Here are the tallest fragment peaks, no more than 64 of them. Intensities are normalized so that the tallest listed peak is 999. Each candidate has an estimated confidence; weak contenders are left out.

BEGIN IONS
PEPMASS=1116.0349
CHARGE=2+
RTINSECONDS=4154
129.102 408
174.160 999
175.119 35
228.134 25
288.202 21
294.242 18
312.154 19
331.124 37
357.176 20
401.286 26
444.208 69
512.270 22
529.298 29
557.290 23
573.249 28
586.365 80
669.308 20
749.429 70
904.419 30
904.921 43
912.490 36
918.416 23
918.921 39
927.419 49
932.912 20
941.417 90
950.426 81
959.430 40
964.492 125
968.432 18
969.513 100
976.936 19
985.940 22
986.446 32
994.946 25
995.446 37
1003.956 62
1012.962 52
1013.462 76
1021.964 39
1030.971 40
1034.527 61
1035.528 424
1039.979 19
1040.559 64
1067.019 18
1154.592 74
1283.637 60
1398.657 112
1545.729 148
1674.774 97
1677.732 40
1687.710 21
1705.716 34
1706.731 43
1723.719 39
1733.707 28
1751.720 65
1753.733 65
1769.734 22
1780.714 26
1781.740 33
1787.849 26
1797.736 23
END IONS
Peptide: ISENLEFDENAGYYGQLLR 99%
Error: +0.5 ppm; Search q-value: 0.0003
Fragment annotation: 175.119: y1, 288.202: y2, 312.154: b3-H2O, 331.124: SEN internal, 357.176: ENL internal, 401.286: y3, 444.208: b4, 512.270: y9-NH3^2, 529.298: a5, 557.290: b5, 586.365: y5, 669.308: b6-NH3, 749.429: y6, 912.490: y7, 969.513: y8, 1040.559: y9, 1154.592: y10, 1283.637: y11, 1398.657: y12, 1545.729: y13, 1674.774: y14, 1787.849: y15

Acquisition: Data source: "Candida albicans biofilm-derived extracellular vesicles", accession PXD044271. Sampled organism(s): Candida albicans. Experimental condition: strain: SC5314; material: biofilm-derived extracellular vesicles; medium: RPMI 1640 with HEPES; time: 48 h biofilm growth. The protein sample was treated with trypsin for digestion. Recorded on Q Exactive HF.